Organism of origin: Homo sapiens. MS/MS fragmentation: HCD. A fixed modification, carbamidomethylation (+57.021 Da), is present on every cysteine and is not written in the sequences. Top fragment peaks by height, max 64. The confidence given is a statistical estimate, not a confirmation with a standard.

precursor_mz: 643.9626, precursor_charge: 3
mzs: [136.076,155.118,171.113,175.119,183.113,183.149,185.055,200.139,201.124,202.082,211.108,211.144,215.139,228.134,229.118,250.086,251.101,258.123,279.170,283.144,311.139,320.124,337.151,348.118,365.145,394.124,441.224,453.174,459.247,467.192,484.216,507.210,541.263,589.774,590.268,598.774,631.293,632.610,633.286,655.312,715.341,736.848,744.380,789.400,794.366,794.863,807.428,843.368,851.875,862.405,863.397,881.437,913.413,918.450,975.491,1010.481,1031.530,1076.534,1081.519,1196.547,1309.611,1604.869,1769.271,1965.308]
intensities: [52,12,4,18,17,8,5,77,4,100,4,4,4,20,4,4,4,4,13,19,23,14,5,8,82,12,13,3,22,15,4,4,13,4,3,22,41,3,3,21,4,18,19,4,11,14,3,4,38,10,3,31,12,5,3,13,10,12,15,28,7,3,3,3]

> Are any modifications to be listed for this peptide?
No modification to report.

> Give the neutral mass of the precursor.
The value is 1928.866 Da, the product of (m/z − 1.00728) and 3.

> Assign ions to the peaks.
immonium Y (136.076), internal LG (171.113), y1 (175.119), a2 (200.139), internal LD-CO (201.124), b2-NH3 (211.108), b2 (228.134), internal LD (229.118), internal GDF (320.124), internal DDY (394.124), y7++ (441.224), internal DAEH (453.174), y3 (459.247), internal LDDY (507.210), y9++ (541.263), y10-H2O++ (589.774), y10-NH3++ (590.268), y10++ (598.774), y5 (631.293), y11++ (655.312), y12++ (736.848), y6 (744.380), y13++ (794.366), y13++ iso1 (794.863), y14-NH3++ (843.368), y14++ (851.875), y7 (881.437), y8 (1010.481), y9 (1081.519), y10 (1196.547)

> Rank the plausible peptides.
NLDDYIDAEHLGDFHR (99%)

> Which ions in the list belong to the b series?
b2.

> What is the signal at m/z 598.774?
The peak at m/z 598.774 is the ion y10++, which here means the last 10 residues (DAEHLGDFHR), charge 2+.

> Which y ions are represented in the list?
y1, y3, y5, y6, y7, y8, y9, y10, y11, y12, y13 and y14.